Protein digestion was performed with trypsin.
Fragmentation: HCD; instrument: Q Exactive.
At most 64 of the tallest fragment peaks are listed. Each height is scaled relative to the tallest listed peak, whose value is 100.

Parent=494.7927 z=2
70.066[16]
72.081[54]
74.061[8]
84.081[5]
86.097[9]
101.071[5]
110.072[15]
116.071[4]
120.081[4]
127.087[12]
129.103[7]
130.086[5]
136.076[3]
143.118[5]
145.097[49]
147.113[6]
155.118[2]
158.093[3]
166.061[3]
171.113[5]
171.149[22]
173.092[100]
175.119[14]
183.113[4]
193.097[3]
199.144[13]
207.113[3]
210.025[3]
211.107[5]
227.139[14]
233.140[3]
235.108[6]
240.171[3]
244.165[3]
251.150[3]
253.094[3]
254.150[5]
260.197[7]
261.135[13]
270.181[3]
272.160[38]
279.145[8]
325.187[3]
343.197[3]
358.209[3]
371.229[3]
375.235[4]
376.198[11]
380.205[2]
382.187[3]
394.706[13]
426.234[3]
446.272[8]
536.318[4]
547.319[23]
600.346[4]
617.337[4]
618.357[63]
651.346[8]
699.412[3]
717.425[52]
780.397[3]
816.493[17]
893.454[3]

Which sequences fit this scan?
- TAVVATATVR (0.99)

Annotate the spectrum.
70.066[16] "unknown"
72.081[54] "imm. V"
74.061[8] "a1"
84.081[5] "unknown"
86.097[9] "unknown"
101.071[5] "unknown"
110.072[15] "unknown"
116.071[4] "unknown"
120.081[4] "unknown"
127.087[12] "unknown"
129.103[7] "unknown"
130.086[5] "unknown"
136.076[3] "unknown"
143.118[5] "int. AV-CO"
145.097[49] "a2"
147.113[6] "unknown"
155.118[2] "unknown"
158.093[3] "y1-NH3"
166.061[3] "unknown"
171.113[5] "int. AV"
171.149[22] "int. VV-CO"
173.092[100] "b2"
175.119[14] "y1"
183.113[4] "unknown"
193.097[3] "unknown"
199.144[13] "int. VV"
207.113[3] "unknown"
210.025[3] "unknown"
211.107[5] "unknown"
227.139[14] "unknown"
233.140[3] "unknown"
235.108[6] "unknown"
240.171[3] "unknown"
244.165[3] "a3"
251.150[3] "unknown"
253.094[3] "unknown"
254.150[5] "b3-H2O"
260.197[7] "unknown"
261.135[13] "unknown"
270.181[3] "int. AVV"
272.160[38] "b3"
279.145[8] "unknown"
325.187[3] "unknown"
343.197[3] "int. VATA"
358.209[3] "y3-NH3"
371.229[3] "b4"
375.235[4] "y3"
376.198[11] "unknown"
380.205[2] "unknown"
382.187[3] "unknown"
394.706[13] "unknown"
426.234[3] "unknown"
446.272[8] "y4"
536.318[4] "unknown"
547.319[23] "y5"
600.346[4] "y6-H2O"
617.337[4] "unknown"
618.357[63] "y6"
651.346[8] "unknown"
699.412[3] "y7-H2O"
717.425[52] "y7"
780.397[3] "unknown"
816.493[17] "y8"
893.454[3] "unknown"